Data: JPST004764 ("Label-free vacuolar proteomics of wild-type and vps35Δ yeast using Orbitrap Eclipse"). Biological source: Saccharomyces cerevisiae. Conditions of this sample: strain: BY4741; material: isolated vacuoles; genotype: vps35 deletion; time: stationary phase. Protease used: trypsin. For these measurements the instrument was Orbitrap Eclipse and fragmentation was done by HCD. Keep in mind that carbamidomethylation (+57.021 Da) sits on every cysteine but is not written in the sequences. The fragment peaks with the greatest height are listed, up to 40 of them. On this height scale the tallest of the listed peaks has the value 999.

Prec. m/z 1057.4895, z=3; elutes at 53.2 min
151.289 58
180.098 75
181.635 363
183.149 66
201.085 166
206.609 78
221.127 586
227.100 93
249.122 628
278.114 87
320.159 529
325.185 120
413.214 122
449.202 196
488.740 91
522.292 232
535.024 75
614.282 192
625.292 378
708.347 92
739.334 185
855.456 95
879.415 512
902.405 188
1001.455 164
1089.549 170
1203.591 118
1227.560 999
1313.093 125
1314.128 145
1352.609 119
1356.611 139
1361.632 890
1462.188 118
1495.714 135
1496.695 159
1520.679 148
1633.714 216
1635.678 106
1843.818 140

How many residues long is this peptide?
28 residues long.

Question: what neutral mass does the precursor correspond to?
3169.447 Da, found by subtracting 1.00728 from the m/z and multiplying the difference by 3.

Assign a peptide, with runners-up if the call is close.
1. TFAEPPLVDGEGNPINYEPEVYNPDHEK (secure, 99%)

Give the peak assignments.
{"y3": 413.214, "y5": 625.292, "y6": 739.334, "y7": 902.405, "y8": 1001.455, "y10": 1227.560, "y10^2": 614.282, "y11": 1356.611, "y13": 1633.714, "y23^2": 1313.093, "y24^2": 1361.632, "b2": 249.122, "b3": 320.159, "b4": 449.202, "b8": 855.456, "y24-H2O^2": 1352.609, "a2": 221.127, "internal AE": 201.085, "internal EP": 227.100, "internal NY": 278.114, "internal NPI": 325.185, "internal PPLVD": 522.292}

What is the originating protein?
Carboxylic acid transporter protein homolog (JEN1, P36035), residues 28 to 55.